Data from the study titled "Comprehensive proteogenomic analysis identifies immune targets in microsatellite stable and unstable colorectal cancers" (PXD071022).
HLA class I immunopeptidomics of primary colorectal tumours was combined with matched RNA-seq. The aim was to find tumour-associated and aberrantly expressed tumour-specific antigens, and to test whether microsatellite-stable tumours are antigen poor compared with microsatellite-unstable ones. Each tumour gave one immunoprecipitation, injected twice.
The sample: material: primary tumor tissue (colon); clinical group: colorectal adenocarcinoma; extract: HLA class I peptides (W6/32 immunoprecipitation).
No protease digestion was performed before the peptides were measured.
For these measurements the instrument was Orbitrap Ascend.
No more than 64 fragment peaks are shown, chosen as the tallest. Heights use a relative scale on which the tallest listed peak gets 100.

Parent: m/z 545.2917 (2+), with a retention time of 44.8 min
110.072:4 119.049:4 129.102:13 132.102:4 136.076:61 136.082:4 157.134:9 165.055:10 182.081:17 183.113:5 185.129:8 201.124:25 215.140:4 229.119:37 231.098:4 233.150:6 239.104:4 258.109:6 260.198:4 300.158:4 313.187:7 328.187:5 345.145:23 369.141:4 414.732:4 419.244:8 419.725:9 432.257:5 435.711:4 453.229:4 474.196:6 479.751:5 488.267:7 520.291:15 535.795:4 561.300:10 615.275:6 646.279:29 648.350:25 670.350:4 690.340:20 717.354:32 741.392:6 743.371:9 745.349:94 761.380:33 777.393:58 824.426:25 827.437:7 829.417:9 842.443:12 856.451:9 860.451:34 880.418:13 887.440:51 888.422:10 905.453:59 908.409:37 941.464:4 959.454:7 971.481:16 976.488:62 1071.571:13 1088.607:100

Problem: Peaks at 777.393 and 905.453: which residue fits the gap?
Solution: The interval measures 128.060 and matches glutamine (Q), residue mass 128.059.

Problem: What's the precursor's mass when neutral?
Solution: The value is 1088.569 Da, the product of (m/z − 1.00728) and 2.

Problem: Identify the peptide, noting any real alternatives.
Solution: IAQEQTRML [almost certain]

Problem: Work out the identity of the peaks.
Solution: y1 132.102; a2 157.134; b2 185.129; b3 313.187; y3 419.244; y7++ 453.229; y4 520.291; y5 648.350; y6 777.393; b7 827.437; y7-H2O 887.440; y7-NH3 888.422; y7 905.453; y8-NH3 959.454; y8 976.488
Looks chimeric with: RSDDTAVYY, charge 2, m/z 545.25; its peaks: y1 182.081; y2 345.145; b4 474.196; b6 646.279; b7 745.349; b8 908.409